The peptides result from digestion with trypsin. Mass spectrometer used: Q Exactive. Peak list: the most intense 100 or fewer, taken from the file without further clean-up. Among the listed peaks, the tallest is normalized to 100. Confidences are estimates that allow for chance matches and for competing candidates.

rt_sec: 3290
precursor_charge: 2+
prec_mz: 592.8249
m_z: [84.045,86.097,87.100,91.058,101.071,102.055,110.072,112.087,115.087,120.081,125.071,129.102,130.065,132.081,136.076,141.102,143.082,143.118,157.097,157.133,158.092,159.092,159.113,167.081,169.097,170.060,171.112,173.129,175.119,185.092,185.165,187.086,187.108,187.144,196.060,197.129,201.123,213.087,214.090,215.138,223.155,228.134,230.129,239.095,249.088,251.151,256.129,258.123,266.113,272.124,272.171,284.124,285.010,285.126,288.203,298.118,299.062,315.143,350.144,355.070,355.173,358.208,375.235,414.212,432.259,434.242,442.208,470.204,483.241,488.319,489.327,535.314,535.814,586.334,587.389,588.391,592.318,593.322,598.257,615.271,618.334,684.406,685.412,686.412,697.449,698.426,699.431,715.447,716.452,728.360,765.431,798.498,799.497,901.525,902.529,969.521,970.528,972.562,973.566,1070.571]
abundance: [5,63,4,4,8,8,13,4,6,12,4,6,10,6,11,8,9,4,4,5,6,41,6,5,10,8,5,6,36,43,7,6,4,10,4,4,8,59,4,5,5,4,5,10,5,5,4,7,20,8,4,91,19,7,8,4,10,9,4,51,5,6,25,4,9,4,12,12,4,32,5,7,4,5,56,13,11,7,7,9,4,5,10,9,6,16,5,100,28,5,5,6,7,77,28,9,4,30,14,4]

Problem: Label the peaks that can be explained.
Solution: y1 +R (175.119); y2 +L (288.203); y3 +S (375.235); y4 +I (488.319); y5 +V (587.389); y6 +Q (715.447); y7 +W (901.525); y8 +A (972.562); y9^2 +P (535.314); b2 +DP (213.087); b3 +A (284.124); b4 +W (470.204); b5 +Q (598.257); y1-17 (158.092); y3-17 (358.208); y6-17 (698.426); b3-18 (266.113); a2 (185.092); a3 (256.129); a4 (442.208); int PA-28 (141.102); int PA (169.097); int IS-28 (173.129); int IS (201.123); int QV (228.134); int AW-28 (230.129); int AW (258.123); int WQ (315.143); int WQV (414.212); Imm-Q-17 (84.045); Imm-L/I (86.097); Imm-Q (101.071); Imm-R-17 (112.087); Imm-W (159.092); Imm-L/I isotope (87.100); b2 isotope (214.090); b3 isotope (285.126); y4 isotope (489.327); y9^2 isotope (535.814); y5 isotope (588.391); y6-17 isotope (699.431); y6 isotope (716.452); y7 isotope (902.529); y8 isotope (973.566)

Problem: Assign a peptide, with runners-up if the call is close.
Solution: DPAWQVISLR (confidence 99%)

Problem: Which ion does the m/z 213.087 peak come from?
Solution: m/z 213.087 corresponds to b2, i.e. the first 2 residues (DP), charge 1+.

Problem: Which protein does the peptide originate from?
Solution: UDP-glucose 4-epimerase (galE, Q0RDT8), residues 173 to 182.

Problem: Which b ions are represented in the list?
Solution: b2, b3, b4 and b5.